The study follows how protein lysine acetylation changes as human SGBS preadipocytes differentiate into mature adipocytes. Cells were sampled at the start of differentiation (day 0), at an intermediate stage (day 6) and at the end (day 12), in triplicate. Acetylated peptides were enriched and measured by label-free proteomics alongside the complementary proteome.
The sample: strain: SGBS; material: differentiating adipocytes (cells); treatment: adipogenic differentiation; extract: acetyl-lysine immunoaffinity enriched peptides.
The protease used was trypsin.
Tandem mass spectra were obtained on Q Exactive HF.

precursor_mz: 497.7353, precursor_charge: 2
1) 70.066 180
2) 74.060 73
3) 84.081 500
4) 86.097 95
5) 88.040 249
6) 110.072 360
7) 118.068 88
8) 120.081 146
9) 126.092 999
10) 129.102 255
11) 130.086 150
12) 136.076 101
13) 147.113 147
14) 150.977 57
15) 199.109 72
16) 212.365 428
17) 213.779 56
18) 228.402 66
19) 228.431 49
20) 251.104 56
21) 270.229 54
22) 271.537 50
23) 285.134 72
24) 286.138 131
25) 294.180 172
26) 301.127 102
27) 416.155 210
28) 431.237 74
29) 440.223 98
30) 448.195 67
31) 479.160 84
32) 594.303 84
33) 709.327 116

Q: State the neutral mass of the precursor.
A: 993.456 Da = 2 × (m/z − 1.00728).

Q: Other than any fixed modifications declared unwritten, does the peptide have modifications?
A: Yes. On the peptide: acetylation on K2.

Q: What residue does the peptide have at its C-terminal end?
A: Lysine, symbol K.

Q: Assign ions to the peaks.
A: 147.113 (y1+ +K), 294.180 (y2+ +F), 431.237 (y3+ +H), 594.303 (y4+ +Y), 709.327 (y5+ +D), 440.223 (y6++ +K(+42.01)), 286.138 (b2+ +DK(+42.01)), 129.102 (y1-H2O+), 130.086 (y1-NH3+), 88.040 (a1+), 416.155 (internal-DYH), 448.195 (internal-YHF), 84.081 (Imm-K-NH3), 110.072 (Imm-H), 120.081 (Imm-F), 126.092 (Imm-K(ac)-NH3), 136.076 (Imm-Y)

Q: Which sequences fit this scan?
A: DK(+42.01)DYHFK
Conf.: firm, 99%
Also possible: none

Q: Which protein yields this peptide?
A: Nucleophosmin (NPM1, P06748), residues 26 to 32.